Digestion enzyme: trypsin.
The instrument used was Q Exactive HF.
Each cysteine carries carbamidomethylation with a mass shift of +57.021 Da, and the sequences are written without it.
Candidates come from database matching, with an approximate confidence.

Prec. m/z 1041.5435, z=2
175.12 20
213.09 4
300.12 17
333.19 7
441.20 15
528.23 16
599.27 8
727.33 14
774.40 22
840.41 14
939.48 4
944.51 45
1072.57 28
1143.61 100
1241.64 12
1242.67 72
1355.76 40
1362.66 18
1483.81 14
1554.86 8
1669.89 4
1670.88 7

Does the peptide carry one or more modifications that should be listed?
None to report.

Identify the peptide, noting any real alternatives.
SPDLDAQLVAQGIAEQLASR, secure

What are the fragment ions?
* 1143.61 = y11
* 1242.67 = y12
* 944.51 = y9
* 1355.76 = y13
* 1072.57 = y10
* 774.40 = y7
* 175.12 = y1
* 300.12 = b3
* 528.23 = b5
* 441.20 = int PDLD
* 840.41 = b8
* 1483.81 = y14
* 727.33 = b7
* 1554.86 = y15
* 599.27 = b6
* 333.19 = y3
* 939.48 = b9
* 1669.89 = y16
* 213.09 = int PD

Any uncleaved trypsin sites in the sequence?
Missed cleavages: none.

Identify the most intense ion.
Identity of m/z 1143.61: y11 - the last 11 residues (AQGIAEQLASR), charge 1+.

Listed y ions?
y1, y3, y7, y9, y10, y11, y12, y13, y14, y15 and y16.